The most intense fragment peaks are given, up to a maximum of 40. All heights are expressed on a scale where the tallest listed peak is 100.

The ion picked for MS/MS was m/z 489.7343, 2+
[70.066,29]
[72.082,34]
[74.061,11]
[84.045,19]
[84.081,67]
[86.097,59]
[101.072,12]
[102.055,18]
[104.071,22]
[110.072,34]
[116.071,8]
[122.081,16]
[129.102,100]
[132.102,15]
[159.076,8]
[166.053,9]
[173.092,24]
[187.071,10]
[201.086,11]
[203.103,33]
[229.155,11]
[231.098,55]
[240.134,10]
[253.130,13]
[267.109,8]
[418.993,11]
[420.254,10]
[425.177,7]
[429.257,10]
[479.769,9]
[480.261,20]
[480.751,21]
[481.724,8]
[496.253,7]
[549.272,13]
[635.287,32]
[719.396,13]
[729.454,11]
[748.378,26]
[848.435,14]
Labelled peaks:
y(2) +PH: 253.130
y(6): 635.287
y(7) +I: 748.378
b(2) +TE: 231.098
a(1): 74.061
a(2): 203.103
immonium P: 70.066
immonium E-18: 84.045
immonium L/I: 86.097
immonium E: 102.055
immonium H: 110.072
Possible identities:
1) TEIGTSHPH (prob. 0.90)
Error: -2.7 ppm; Share of listed intensity explained: 39%; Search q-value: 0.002; Protein match: Triple functional domain protein (TRIO, O75962); Order taken from the database: T1-E2, G4-H7, P8-H9

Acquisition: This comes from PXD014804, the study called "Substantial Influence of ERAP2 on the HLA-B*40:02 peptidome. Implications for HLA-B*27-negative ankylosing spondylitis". The sample derives from Homo sapiens. The sample: strain: HMy2.C1R transfected with HLA-B*40:02; material: B lymphoblastoid cells; extract: HLA class I-bound peptides (W6/32 immunoaffinity, acid elution). No enzymatic digestion preceded the measurement of these peptides. Acquired on Q Exactive with HCD.